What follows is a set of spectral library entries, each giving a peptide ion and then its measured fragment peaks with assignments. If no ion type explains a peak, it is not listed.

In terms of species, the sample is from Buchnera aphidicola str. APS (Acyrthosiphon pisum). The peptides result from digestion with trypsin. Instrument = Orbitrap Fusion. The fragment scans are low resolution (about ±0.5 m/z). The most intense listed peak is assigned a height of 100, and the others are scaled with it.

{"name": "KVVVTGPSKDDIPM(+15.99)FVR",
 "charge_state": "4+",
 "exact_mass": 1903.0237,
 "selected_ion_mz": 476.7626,
 "peak_mz": [175.07, 421.39, 568.27, 584.26, 665.44, 668.96],
 "h": [79, 100, 82, 81, 78, 89],
 "assignment": ["y1", "y3", "y4", "b6", "y5", "b13++"]}
Confidence: secure, 99%

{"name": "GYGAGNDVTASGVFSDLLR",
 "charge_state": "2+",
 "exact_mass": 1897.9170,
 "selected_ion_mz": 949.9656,
 "peak_mz": [120.19, 136.07, 175.08, 193.03, 220.93, 278.13, 321.28, 401.27, 603.51, 617.37, 734.47, 750.46, 906.55, 941.34, 993.68, 1064.65, 1065.56, 1165.75, 1166.70, 1264.80, 1265.85],
 "h": [18, 29, 27, 20, 19, 42, 19, 28, 20, 20, 21, 20, 35, 20, 40, 55, 34, 100, 55, 38, 23],
 "assignment": ["immonium F", "immonium Y", "y1", "a2", "b2", "b3", "a4", "y3", "y5", "b7-H2O", "b8", "y6", "y8 or b10", "parent-H2O++", "y9", "y10", "y10 M+1", "y11", "y11 M+1", "y12", "y12 M+1"]}
Confidence: secure, 99%

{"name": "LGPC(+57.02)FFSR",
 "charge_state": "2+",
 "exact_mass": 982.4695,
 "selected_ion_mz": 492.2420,
 "peak_mz": [120.06, 143.12, 158.13, 171.16, 175.12, 250.09, 262.09, 407.29, 409.26, 435.75, 556.31, 716.34, 717.39, 813.42, 814.34, 870.48, 871.47],
 "h": [12, 11, 6, 13, 14, 7, 11, 100, 23, 21, 72, 92, 21, 36, 9, 42, 12],
 "assignment": ["immonium F", "a2", "y1-NH3", "b2", "y1", "b3-H2O", "y2", "y6++", "y3", "y7++", "y4", "y5", "y5 M+1", "y6", "y6 M+1", "y7", "y7 M+1"]}
Confidence: secure, 99%